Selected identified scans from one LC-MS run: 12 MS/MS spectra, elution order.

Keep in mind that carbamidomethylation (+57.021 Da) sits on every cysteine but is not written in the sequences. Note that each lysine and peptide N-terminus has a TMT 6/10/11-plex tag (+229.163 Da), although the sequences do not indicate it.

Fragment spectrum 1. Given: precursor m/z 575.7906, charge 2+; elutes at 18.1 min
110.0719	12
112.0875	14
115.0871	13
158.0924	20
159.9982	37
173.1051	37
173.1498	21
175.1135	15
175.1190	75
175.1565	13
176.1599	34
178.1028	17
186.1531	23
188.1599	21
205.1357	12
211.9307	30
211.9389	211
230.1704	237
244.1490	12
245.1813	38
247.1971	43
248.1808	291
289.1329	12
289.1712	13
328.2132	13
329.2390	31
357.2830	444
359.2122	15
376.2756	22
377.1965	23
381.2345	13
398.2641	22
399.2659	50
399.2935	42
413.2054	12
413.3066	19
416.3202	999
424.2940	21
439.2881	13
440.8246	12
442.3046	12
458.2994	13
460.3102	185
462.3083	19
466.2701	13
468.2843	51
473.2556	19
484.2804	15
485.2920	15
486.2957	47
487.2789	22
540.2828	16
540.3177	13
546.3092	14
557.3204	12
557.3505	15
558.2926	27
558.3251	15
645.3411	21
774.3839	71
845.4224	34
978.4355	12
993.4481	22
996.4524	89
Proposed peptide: ENTAEAMR
Est. probability: 90%
Not ruled out: -
Modified residues: only the fixed ones
Monoisotopic mass: 1149.5651 Da
Precursor mass error: +1.3 ppm
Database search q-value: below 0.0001
Taxon: Synechococcus elongatus
Stretches of unproven order: T3-A4
Marked peaks: 112.0875 imm. R-NH3; 158.0924 y1-NH3; 175.1190 y1; 230.1704 whole tag; 289.1329 y2-NH3; 359.2122 b1; 377.1965 y3; 473.2556 b2; 546.3092 a3; 645.3411 b4; 774.3839 b5; 845.4224 b6

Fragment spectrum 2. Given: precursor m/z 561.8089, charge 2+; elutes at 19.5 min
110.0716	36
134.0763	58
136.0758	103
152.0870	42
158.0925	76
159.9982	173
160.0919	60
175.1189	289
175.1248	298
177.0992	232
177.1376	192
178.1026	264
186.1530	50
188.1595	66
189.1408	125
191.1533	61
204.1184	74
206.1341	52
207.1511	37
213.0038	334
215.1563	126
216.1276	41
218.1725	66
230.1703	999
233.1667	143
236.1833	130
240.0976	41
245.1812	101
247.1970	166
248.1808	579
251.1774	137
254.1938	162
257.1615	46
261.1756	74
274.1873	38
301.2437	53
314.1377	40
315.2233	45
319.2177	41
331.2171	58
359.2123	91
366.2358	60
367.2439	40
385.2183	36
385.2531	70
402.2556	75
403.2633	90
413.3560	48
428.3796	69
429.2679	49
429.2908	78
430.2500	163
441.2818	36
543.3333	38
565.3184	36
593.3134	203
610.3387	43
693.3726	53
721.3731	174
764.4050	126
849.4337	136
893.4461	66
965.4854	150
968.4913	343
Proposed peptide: EAYQQVR
Est. probability: 99%
Not ruled out: -
Modified residues: only the fixed ones
Monoisotopic mass: 1121.6032 Da
Precursor mass error: +0.0 ppm
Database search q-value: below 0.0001
Taxon: Synechococcus elongatus
Stretches of unproven order: none
Marked peaks: 136.0758 imm. Y; 158.0925 y1-NH3; 175.1189 y1; 230.1703 whole tag; 257.1615 y2-NH3; 274.1873 y2; 331.2171 a1; 359.2123 b1; 385.2183 y3-NH3; 402.2556 a2; 430.2500 b2; 565.3184 a3; 593.3134 b3; 693.3726 y5; 721.3731 b4; 764.4050 y6; 849.4337 b5

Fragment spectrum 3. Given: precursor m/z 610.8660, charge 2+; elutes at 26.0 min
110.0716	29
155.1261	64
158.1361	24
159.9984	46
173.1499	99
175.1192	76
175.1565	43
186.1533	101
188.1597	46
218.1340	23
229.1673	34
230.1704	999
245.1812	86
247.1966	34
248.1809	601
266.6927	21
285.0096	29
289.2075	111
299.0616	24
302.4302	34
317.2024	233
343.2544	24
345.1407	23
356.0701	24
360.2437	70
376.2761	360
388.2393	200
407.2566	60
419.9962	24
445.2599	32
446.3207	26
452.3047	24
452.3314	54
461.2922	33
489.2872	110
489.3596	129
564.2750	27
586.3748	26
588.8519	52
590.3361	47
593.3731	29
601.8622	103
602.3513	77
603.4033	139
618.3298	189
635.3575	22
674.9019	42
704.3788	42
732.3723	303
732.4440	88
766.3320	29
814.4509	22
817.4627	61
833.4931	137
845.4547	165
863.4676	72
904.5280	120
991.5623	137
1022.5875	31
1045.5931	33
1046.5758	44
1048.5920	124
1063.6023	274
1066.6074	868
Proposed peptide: SATENLK
Est. probability: 99%
Not ruled out: -
Modified residues: only the fixed ones
Monoisotopic mass: 1219.7178 Da
Precursor mass error: -0.3 ppm
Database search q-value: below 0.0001
Taxon: Synechococcus elongatus
Stretches of unproven order: none
Marked peaks: 230.1704 whole tag; 289.2075 a1; 317.2024 b1; 345.1407 internal-TEN; 360.2437 a2; 376.2761 y1; 388.2393 b2; 461.2922 a3; 489.2872 b3; 489.3596 y2; 586.3748 y3-NH3; 590.3361 a4; 601.8622 prec-H2O(2+); 602.3513 prec-NH3(2+); 603.4033 y3; 618.3298 b4; 704.3788 a5; 732.3723 b5; 732.4440 y4; 817.4627 a6; 833.4931 y5; 845.4547 b6; 904.5280 y6

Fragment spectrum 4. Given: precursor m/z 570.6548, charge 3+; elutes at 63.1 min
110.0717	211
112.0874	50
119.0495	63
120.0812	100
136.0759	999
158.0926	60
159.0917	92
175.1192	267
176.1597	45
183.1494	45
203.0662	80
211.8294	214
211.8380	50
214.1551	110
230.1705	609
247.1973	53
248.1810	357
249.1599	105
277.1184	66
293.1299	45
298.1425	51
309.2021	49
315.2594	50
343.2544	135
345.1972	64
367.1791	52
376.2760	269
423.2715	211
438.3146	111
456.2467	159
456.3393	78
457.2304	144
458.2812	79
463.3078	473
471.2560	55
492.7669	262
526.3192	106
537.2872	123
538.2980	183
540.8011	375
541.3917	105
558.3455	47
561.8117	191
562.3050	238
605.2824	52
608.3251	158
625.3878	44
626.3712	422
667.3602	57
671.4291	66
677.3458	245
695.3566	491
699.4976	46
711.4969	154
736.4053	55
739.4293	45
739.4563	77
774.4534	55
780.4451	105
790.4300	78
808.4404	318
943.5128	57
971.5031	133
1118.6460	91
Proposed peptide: GSYASLYLYSK
Est. probability: 99%
Not ruled out: -
Modified residues: only the fixed ones
Monoisotopic mass: 1708.9442 Da
Precursor mass error: -0.9 ppm
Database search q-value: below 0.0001
Stretches of unproven order: G1-Y3
Marked peaks: 136.0759 imm. Y; 230.1705 whole tag; 376.2760 y1; 463.3078 y2; 537.2872 b3; 608.3251 b4; 626.3712 y3; 667.3602 a5; 677.3458 b5-H2O; 695.3566 b5; 739.4563 y4; 780.4451 a6; 790.4300 b6-H2O; 808.4404 b6; 943.5128 a7; 971.5031 b7

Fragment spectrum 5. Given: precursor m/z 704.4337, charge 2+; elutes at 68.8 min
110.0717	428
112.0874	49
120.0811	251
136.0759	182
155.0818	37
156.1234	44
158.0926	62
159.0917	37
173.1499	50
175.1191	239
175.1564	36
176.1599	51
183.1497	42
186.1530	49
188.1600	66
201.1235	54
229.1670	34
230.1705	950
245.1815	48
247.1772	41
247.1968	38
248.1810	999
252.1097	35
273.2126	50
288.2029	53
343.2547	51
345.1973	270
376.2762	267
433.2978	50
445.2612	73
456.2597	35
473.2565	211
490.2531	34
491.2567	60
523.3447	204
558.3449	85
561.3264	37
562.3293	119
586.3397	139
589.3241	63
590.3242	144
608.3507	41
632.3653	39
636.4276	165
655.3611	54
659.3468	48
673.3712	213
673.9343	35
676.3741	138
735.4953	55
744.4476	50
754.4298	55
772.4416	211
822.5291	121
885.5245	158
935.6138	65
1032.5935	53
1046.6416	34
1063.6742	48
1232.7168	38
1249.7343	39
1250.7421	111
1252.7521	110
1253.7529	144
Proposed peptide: DQLSVIFK
Est. probability: 99%
Not ruled out: -
Modified residues: only the fixed ones
Monoisotopic mass: 1406.8539 Da
Precursor mass error: -0.7 ppm
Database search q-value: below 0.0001
Stretches of unproven order: none
Marked peaks: 120.0811 imm. F; 230.1705 whole tag; 345.1973 b1; 376.2762 y1; 445.2612 a2; 473.2565 b2; 523.3447 y2; 558.3449 a3; 586.3397 b3; 636.4276 y3; 655.3611 b4-H2O; 673.3712 b4; 735.4953 y4; 744.4476 a5; 754.4298 b5-H2O; 772.4416 b5; 822.5291 y5; 885.5245 b6; 935.6138 y6; 1032.5935 b7; 1046.6416 y7-NH3; 1063.6742 y7

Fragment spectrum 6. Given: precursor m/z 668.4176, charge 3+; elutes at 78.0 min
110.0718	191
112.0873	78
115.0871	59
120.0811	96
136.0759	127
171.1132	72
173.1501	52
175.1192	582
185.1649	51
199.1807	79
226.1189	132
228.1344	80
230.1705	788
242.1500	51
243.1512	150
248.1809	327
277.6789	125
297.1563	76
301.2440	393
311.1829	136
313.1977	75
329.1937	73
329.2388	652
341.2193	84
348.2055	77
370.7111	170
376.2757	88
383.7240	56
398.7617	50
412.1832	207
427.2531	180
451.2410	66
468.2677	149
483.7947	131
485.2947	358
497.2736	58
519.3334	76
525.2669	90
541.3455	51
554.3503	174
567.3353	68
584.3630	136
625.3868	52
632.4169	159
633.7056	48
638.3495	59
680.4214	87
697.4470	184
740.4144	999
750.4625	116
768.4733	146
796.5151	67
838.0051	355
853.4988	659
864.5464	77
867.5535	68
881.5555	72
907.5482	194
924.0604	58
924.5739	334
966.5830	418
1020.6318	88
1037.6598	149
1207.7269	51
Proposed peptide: VPQADLLIGAVLVPGRR
Est. probability: 99%
Not ruled out: -
Modified residues: only the fixed ones
Monoisotopic mass: 2002.2254 Da
Precursor mass error: +2.8 ppm
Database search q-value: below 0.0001
Stretches of unproven order: P2-Q3, P14-R16
Marked peaks: 112.0873 imm. R-NH3; 171.1132 internal-IG; 175.1192 y1; 226.1189 internal-PQ; 228.1344 internal-GAV; 230.1705 whole tag; 242.1500 internal-IGA; 243.1512 y4(2+); 297.1563 internal-PQA; 301.2440 a1; 311.1829 internal-PGR; 329.2388 b1; 341.2193 internal-IGAV; 398.7617 y7(2+); 412.1832 internal-PQAD; 468.2677 y4-NH3; 485.2947 y4; 519.3334 y10(2+); 525.2669 internal-PQADL; 554.3503 b3; 567.3353 y5-NH3; 584.3630 y5; 625.3868 b4; 632.4169 y12(2+); 638.3495 internal-PQADLL; 680.4214 y6-NH3; 697.4470 y6; 740.4144 b5; 796.5151 y7; 838.0051 y16(2+); 853.4988 b6; 867.5535 y8; 907.5482 y9-NH3; 924.5739 y9; 966.5830 b7; 1020.6318 y10-NH3; 1037.6598 y10; 1207.7269 b10

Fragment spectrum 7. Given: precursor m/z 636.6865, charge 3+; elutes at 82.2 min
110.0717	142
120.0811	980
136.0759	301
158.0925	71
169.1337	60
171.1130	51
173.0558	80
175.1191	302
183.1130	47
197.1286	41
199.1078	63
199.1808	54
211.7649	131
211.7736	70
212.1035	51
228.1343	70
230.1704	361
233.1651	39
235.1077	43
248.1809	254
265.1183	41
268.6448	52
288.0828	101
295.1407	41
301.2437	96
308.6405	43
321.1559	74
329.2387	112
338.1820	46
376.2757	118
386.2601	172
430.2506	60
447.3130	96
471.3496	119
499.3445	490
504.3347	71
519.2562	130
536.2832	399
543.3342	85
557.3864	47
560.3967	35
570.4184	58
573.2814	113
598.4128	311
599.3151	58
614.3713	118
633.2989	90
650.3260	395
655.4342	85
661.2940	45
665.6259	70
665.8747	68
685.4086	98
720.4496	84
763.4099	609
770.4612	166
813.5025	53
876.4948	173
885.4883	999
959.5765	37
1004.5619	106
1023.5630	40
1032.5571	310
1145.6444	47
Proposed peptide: VGLVGDDFIINPTYR
Est. probability: 99%
Not ruled out: -
Modified residues: only the fixed ones
Monoisotopic mass: 1907.0356 Da
Precursor mass error: +1.1 ppm
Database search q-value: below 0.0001
Stretches of unproven order: P12-T13
Marked peaks: 120.0811 imm. F; 136.0759 imm. Y; 158.0925 y1-NH3; 171.1130 internal-GL; 173.0558 internal-GD; 175.1191 y1; 199.1078 internal-PT; 212.1035 internal-NP; 228.1343 internal-IN; 230.1704 whole tag; 265.1183 internal-TY; 268.6448 y4(2+); 288.0828 internal-GDD; 301.2437 a1; 321.1559 y2-NH3; 329.2387 b1; 338.1820 y2; 386.2601 b2; 471.3496 a3; 499.3445 b3; 519.2562 y4-NH3; 536.2832 y4; 570.4184 a4; 598.4128 b4; 633.2989 y5-NH3; 650.3260 y5; 655.4342 b5; 763.4099 y6; 770.4612 b6; 876.4948 y7; 885.4883 b7; 1004.5619 a8; 1023.5630 y8; 1032.5571 b8; 1145.6444 b9

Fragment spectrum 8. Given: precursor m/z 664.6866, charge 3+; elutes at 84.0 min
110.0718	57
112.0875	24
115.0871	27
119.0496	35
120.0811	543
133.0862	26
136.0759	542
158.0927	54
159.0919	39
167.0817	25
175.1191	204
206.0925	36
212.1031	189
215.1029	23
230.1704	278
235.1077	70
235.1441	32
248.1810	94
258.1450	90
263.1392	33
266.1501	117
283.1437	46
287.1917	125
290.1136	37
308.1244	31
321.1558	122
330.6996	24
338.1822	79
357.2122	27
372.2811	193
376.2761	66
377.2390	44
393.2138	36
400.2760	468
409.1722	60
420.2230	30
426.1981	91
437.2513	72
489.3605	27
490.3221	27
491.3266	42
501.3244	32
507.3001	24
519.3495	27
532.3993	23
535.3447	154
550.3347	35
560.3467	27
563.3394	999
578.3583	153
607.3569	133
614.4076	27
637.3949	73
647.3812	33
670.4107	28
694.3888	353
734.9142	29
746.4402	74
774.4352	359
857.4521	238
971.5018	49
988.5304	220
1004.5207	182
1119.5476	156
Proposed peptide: GIYPNVDFYSGLVYR
Est. probability: 99%
Not ruled out: -
Modified residues: only the fixed ones
Monoisotopic mass: 1991.0356 Da
Precursor mass error: +1.2 ppm
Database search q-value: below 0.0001
Stretches of unproven order: P4-N5
Marked peaks: 112.0875 imm. R-NH3; 120.0811 imm. F; 136.0759 imm. Y; 158.0927 y1-NH3; 175.1191 y1; 212.1031 internal-PN; 215.1029 internal-VD; 230.1704 whole tag; 235.1441 internal-VY-CO; 258.1450 internal-SGL; 263.1392 internal-VY; 287.1917 b1; 290.1136 internal-YSG-H2O; 308.1244 internal-YSG; 321.1558 y2-NH3; 338.1822 y2; 357.2122 internal-SGLV; 372.2811 a2; 400.2760 b2; 420.2230 y3-NH3; 426.1981 internal-PNVD; 437.2513 y3; 535.3447 a3; 550.3347 y4; 563.3394 b3; 607.3569 y5; 694.3888 y6; 746.4402 a5; 774.4352 b5; 857.4521 y7; 971.5018 b7-NH3; 988.5304 b7; 1004.5207 y8; 1119.5476 y9

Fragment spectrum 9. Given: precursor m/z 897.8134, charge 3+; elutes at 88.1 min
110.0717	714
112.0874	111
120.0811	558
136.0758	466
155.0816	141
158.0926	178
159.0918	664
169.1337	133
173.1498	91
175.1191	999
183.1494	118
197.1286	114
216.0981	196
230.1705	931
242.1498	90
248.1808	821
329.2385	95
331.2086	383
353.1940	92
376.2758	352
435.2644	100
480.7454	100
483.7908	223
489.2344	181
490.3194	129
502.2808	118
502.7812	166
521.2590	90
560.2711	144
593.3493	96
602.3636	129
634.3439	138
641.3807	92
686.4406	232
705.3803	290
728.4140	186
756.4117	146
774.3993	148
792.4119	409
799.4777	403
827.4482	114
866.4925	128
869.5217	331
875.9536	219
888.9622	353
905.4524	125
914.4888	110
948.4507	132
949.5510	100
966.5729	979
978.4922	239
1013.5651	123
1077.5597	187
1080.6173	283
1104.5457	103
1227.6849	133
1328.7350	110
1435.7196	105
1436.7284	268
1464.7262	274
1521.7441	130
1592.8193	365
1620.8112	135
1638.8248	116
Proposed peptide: SGM[+15.9949]LASWVSQATFNPPGISVAVAR
Est. probability: 99%
Not ruled out: -
Modified residues: oxidation on M3
Monoisotopic mass: 2690.4053 Da
Precursor mass error: +4.8 ppm
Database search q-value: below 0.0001
Stretches of unproven order: S1-M3, S9-A11, P16-I18, S19-A23
Marked peaks: 112.0874 imm. R-NH3; 120.0811 imm. F; 155.0816 internal-PG; 158.0926 y1-NH3; 159.0918 imm. W; 175.1191 y1; 216.0981 internal-SQ; 230.1705 whole tag; 242.1498 internal-AVA; 435.2644 y9(2+); 483.7908 y10(2+); 521.2590 b3; 602.3636 y6; 634.3439 b4; 641.3807 b5-CH4SO; 705.3803 b5; 728.4140 b6-CH4SO; 774.3993 b6-H2O; 792.4119 b6; 869.5217 y9; 914.4888 b7-CH4SO; 949.5510 y10-NH3; 966.5729 y10; 978.4922 b7; 1013.5651 b8-CH4SO; 1077.5597 b8; 1080.6173 y11; 1227.6849 y12; 1328.7350 y13; 1464.7262 b12

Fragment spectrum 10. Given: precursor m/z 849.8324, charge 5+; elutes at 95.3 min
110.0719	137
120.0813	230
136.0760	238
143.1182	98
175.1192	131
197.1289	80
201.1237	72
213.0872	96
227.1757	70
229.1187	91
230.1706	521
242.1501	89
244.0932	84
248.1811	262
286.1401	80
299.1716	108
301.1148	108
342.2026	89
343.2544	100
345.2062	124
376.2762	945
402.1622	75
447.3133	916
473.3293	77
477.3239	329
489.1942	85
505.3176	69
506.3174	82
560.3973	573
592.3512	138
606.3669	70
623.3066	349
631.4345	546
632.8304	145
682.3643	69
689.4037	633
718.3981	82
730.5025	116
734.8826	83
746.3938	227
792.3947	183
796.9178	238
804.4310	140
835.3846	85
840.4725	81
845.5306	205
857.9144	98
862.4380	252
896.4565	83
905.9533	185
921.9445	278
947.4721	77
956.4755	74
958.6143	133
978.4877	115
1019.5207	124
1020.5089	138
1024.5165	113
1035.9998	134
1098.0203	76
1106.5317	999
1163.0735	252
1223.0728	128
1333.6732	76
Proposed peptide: FMDPDEFKDMQIDTSGELTGVGIQLSQDPDTK
Est. probability: 90%
Not ruled out: -
Modified residues: only the fixed ones
Monoisotopic mass: 4244.1113 Da
Precursor mass error: +3.4 ppm
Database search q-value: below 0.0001
Taxon: Synechococcus elongatus
Stretches of unproven order: F1-D3, P4-D5, E6-K8, T14-E17, L18-L25, S26-Q27
Marked peaks: 120.0813 imm. F; 230.1706 whole tag; 299.1716 internal-GIQ; 345.2062 y4(2+); 376.2762 y1; 477.3239 y2; 592.3512 y3; 623.3066 b3; 689.4037 y4; 734.8826 b8(2+); 792.3947 b9(2+); 804.4310 y5; 835.3846 b5; 857.9144 b10(2+); 921.9445 b11(2+); 978.4877 b12(2+); 1019.5207 y7; 1035.9998 b13(2+); 1223.0728 b17(2+)
Apparently also in the isolation window: LYPDRQFDVQTMSTQGDIILDVALAK (4+, m/z 849.71): 447.3133 y2; 506.3174 b2; 560.3973 y3; 631.4345 y4; 718.3981 b4; 730.5025 y5; 845.5306 y6; 958.6143 y7

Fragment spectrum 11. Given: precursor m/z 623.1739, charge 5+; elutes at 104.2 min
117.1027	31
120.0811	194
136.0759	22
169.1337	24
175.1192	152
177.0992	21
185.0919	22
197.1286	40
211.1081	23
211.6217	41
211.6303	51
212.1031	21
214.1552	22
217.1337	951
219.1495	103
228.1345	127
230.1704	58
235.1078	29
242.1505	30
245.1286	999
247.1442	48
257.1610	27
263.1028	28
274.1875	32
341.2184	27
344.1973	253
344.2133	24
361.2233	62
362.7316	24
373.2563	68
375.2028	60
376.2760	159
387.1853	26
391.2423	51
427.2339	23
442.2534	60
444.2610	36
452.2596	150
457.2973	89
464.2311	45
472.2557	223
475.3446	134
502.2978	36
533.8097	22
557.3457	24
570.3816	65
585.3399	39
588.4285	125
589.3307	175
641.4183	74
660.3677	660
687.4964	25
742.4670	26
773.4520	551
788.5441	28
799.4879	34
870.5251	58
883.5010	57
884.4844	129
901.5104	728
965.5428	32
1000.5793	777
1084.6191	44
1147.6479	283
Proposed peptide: NILATGAVDFVSPVVQQNLQTVLVK
Est. probability: 90%
Not ruled out: -
Modified residues: only the fixed ones
Monoisotopic mass: 3110.8109 Da
Precursor mass error: +7.1 ppm
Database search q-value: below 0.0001
Taxon: Synechococcus elongatus
Stretches of unproven order: V8-D9, F10-Q20
Marked peaks: 120.0811 imm. F; 230.1704 whole tag; 344.2133 b1; 376.2760 y1; 457.2973 b2; 475.3446 y2; 570.3816 b3; 588.4285 y3; 641.4183 b4; 687.4964 y4; 742.4670 b5; 788.5441 y5; 799.4879 b6; 870.5251 b7; 1084.6191 b9

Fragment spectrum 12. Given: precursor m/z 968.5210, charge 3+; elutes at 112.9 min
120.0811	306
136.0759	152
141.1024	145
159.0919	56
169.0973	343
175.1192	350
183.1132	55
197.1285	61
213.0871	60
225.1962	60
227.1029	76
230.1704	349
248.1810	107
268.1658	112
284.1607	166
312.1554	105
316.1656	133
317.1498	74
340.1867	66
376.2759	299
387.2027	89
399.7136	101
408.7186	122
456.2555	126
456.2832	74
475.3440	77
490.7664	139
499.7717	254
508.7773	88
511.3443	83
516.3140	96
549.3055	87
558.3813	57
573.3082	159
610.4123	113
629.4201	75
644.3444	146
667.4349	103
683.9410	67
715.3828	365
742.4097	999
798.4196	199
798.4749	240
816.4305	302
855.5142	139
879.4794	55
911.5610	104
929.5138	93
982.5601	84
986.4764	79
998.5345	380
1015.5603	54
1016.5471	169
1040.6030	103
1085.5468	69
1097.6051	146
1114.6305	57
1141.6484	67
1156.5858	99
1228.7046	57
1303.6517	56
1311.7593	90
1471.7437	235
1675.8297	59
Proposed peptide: EVDAATLSVIGFPAFAVEDPELIDR
Est. probability: 90%
Not ruled out: -
Modified residues: only the fixed ones
Monoisotopic mass: 2902.5167 Da
Precursor mass error: +8.4 ppm
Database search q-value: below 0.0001
Stretches of unproven order: E1-D3, V9-I10, G11-F12, P13-A14, E18-D19, P20-E21, L22-D24
Marked peaks: 120.0811 imm. F; 141.1024 internal-PA-CO; 169.0973 internal-PA; 175.1192 y1; 213.0871 internal-DP; 227.1029 internal-PE; 230.1704 whole tag; 316.1656 internal-FPA; 340.1867 internal-PEL; 387.2027 internal-PAFA; 516.3140 y4; 573.3082 b3; 644.3444 b4; 715.3828 b5; 742.4097 y6; 798.4196 b6-H2O; 816.4305 b6; 929.5138 b7; 986.4764 y8; 998.5345 b8-H2O; 1016.5471 b8; 1085.5468 y9; 1097.6051 b9-H2O; 1156.5858 y10; 1228.7046 b10; 1303.6517 y11; 1471.7437 y13; 1675.8297 y15

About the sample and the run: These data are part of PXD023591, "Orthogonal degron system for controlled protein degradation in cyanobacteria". Biological source: Synechococcus elongatus PCC 7942 = FACHB-805. Sample details: strain: PCC 7942; method: TMT labelling, nanoLC-MS/MS Q Exactive HF-X, HCD DDA; mixed conditions: uninduced, 2 h induced, 4 h induced degron system (3 replicates each). Protein digestion was performed with trypsin.